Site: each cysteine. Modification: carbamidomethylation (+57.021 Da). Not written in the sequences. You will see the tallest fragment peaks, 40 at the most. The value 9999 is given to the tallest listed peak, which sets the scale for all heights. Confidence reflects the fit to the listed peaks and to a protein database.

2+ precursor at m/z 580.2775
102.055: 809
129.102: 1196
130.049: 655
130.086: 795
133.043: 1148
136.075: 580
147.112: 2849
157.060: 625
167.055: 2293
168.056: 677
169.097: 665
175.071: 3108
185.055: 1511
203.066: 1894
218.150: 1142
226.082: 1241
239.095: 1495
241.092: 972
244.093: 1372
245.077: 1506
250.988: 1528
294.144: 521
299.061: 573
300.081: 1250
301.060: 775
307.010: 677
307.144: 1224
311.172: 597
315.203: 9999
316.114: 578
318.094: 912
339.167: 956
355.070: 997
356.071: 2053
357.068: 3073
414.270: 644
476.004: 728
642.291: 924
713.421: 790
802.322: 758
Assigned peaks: 102.055 immonium E; 129.102 y1-H2O; 130.086 y1-NH3; 147.112 y1; 169.097 int PA; 175.071 a2; 185.055 b2-H2O; 203.066 b2; 218.150 y2; 245.077 int DE; 300.081 b3-H2O; 315.203 y3; 316.114 int DEA; 318.094 b3; 414.270 y4; 713.421 y7
Interpretation: DSDEADLVPAK
Chance of being right: 99%
Lower-ranked matches: n/a
Molecular formula: C48H78N12O21; Calculated mass: 1158.5404 Da; Share of listed intensity explained: 53%; Bonds covered: 7 of 10; Neutral mass: 1158.540 Da; Order taken from the database: D1-S2, A5-L7

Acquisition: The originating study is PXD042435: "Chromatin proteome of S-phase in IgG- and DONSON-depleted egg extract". Species of origin: Xenopus laevis. Sample conditions: material: egg extract replicating chromatin; fraction: band 10. Protein cleavage by trypsin. Data were collected on Orbitrap Fusion Lumos.